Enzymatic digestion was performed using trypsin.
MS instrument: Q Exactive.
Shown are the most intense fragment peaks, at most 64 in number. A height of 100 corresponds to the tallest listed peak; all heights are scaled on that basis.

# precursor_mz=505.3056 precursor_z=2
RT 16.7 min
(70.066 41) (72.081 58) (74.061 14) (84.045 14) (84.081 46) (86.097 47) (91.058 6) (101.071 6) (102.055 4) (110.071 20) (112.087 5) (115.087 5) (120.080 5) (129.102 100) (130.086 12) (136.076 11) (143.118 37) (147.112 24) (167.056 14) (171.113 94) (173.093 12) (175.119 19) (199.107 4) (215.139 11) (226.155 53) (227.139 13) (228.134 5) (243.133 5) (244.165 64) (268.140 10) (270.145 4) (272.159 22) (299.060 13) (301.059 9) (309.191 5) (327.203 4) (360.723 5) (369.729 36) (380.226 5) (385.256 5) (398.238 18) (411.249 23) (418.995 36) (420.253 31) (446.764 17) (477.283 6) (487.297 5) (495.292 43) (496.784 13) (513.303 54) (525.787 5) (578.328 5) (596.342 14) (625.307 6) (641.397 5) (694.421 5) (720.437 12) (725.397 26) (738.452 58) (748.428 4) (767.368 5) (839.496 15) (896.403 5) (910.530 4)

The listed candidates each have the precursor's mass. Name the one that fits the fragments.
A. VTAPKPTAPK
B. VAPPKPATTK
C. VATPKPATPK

Answer C: VATPKPATPK. b and y ions that find a matching peak: 8 for A, 5 for B and 11 for C.

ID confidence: almost certain
Identified fragments:
immonium P 70.066
immonium V 72.081
immonium T 74.061
immonium K-17 84.081
y1-18 129.102
y1-17 130.086
a2 143.118
y1 147.112
b2 171.113
internal AT 173.093
internal TP 199.107
y2-18 226.155
y2-17 227.139
y2 244.165
internal ATP 270.145
b3 272.159
y3-18 327.203
y7-18^2 360.723
y7^2 369.729
y4-18 398.238
y8-18^2 411.249
y8^2 420.253
y9-18^2 446.764
y5-18 495.292
y5 513.303
y6 641.397
y7-18 720.437
y7 738.452
b8-18 748.428
y8 839.496
y9 910.530